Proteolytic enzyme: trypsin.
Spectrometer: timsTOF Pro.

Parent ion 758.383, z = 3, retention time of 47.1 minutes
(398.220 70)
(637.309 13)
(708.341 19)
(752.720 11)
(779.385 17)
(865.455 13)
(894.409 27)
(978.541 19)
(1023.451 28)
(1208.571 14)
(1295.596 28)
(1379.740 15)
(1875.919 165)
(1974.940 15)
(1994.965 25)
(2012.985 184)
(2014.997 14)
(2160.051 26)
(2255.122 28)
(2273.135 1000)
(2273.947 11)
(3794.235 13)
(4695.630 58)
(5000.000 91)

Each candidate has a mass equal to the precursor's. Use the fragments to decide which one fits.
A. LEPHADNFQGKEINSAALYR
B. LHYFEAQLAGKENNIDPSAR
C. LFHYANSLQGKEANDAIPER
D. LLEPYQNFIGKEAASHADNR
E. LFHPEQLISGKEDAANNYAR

E, namely LFHPEQLISGKEDAANNYAR. Matched b and y ions: 1 for A, 1 for B, 4 for C, 2 for D and 14 for E.

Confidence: high, 99%
Assignments: 398.220 -> b3; 637.309 -> y5; 708.341 -> y6; 752.720 -> precursor-NH3+++; 779.385 -> y7; 865.455 -> b7; 894.409 -> y8; 978.541 -> b8; 1023.451 -> y9; 1208.571 -> y11; 1295.596 -> y12; 1379.740 -> b12; 1875.919 -> y17; 1994.965 -> y18-H2O; 2012.985 -> y18; 2160.051 -> y19; 2273.135 -> precursor